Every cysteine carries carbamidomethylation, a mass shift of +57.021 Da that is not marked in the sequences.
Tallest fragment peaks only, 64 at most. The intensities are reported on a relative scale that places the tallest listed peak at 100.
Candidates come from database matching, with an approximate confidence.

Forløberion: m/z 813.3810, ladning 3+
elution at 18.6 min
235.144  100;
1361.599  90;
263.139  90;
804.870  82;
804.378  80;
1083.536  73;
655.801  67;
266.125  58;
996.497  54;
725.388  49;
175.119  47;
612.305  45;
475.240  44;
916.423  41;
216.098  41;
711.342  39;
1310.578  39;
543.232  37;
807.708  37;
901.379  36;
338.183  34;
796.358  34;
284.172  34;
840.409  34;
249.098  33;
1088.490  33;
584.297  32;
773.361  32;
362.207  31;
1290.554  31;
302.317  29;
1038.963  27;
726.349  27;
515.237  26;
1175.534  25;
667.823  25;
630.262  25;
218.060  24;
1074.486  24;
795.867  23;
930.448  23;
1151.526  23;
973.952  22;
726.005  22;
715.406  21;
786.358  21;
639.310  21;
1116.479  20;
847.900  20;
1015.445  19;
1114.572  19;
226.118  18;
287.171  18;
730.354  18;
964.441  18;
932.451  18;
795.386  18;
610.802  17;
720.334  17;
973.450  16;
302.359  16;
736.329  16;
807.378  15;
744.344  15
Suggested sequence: YVVMNHAEGDHASSLKDHYHK
Reliability: probable
Competing matches: n/a
Formula: C106H156N32O33S; Calculated monoisotopic mass: 2437.1233 Da; Error: -0.9 ppm; Explained intensity: 30%; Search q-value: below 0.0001; Residues whose order the peaks leave open: Y1-V2, A7-D10, H11-A12, S13-D17, H18-Y19, H20-K21
Assignments: 284.172 y2 +HK | 584.297 y4 +HY | 1114.572 y9 | 847.900 y15++ | 916.423 y16++ +H | 973.450 y17++ +N | 1038.963 y18++ +M | 1088.490 y19++ +V | 726.005 y19+++ | 263.139 b2 +YV | 362.207 b3 +V | 744.344 b6 +MNH | 1116.479 b10 | 964.441 y17-H2O++ | 475.240 b4-H2O | 726.349 b6-H2O | 235.144 a2 | 807.378 prec-H2O+++ | 807.708 prec-NH3+++ | 973.952 y17++ iso1

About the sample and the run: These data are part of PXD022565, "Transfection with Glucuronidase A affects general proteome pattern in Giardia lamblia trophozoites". Origin (species): Giardia duodenalis assemblage B. Peptides were produced with trypsin as the protease. The instrument was Q Exactive HF, and the fragmentation method was HCD.